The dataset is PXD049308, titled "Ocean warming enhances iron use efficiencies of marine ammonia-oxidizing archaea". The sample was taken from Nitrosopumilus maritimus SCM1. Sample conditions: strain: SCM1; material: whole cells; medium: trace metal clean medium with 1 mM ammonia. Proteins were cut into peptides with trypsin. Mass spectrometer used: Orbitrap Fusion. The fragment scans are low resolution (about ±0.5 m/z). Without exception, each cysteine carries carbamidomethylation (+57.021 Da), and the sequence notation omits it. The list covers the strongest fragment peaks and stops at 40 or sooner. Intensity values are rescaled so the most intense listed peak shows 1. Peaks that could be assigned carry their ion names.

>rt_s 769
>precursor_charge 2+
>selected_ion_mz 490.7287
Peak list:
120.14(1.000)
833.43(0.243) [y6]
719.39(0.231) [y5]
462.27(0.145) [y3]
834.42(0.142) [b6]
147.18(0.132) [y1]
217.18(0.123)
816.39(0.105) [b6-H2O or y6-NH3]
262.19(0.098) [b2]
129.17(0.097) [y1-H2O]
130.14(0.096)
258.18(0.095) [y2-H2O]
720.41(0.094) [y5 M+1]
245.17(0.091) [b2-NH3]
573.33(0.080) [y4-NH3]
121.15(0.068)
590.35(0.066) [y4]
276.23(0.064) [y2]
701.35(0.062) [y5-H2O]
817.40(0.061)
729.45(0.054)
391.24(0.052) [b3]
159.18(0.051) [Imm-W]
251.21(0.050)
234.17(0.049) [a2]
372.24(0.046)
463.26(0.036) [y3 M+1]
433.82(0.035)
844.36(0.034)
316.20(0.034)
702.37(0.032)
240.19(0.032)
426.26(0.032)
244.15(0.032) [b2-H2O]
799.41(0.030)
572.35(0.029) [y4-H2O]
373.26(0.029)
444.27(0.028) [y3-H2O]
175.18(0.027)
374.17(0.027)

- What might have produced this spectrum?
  {"FNEQWEK": 0.99}

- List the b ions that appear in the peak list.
  b2, b3 and b6.

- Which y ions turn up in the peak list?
  y1, y2, y3, y4, y5 and y6.

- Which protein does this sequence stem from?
  Uncharacterized protein (Nmar_1590, A9A608), residues 129 to 135.

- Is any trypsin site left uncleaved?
  No.